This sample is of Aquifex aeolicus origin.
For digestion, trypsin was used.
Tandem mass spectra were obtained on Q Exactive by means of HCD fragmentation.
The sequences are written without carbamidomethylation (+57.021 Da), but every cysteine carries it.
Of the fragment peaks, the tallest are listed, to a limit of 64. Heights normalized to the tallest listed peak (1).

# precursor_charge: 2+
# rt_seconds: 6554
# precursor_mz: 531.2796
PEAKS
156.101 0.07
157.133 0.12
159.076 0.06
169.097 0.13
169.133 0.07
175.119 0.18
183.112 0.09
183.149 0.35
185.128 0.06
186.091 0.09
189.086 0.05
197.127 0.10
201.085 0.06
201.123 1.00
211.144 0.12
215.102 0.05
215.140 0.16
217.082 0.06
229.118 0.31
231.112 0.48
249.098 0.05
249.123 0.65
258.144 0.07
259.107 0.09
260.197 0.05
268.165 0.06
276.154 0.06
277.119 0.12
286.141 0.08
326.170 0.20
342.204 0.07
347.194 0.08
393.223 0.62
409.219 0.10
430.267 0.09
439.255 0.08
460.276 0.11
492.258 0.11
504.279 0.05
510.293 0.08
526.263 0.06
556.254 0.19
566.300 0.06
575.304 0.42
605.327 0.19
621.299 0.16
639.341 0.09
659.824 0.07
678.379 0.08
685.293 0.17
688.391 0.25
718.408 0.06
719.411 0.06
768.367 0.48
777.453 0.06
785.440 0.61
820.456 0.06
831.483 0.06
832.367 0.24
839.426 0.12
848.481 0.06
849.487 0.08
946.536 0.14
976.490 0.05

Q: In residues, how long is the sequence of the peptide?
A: 9 amino acid residues.

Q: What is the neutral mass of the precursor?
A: 1060.545 Da, obtained as 2 × (m/z − 1.00728).

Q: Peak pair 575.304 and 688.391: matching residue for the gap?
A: Gap 113.087: leucine or isoleucine (L/I), residue mass 113.084.

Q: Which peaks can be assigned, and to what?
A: a2 249.12 | y2-H2O 258.14 | b2-H2O 259.11 | y2 276.15 | b2 277.12 | int PID 326.17 | int IDL 342.20 | y3 347.19 | y7²⁺ 393.22 | int PIDL 439.26 | y4 460.28 | int PIDLA 510.29 | y5 575.30 | y6 688.39 | y7 785.44

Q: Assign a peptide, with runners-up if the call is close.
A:
- EFPIDLAEK, 99%

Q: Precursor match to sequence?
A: The calculated value is m/z 531.2793, and the resulting error is +0.5 ppm.

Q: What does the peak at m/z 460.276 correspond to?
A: Ion y4 is the peak at m/z 460.276: the last 4 residues (LAEK), charge 1+.

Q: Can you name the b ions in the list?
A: b2.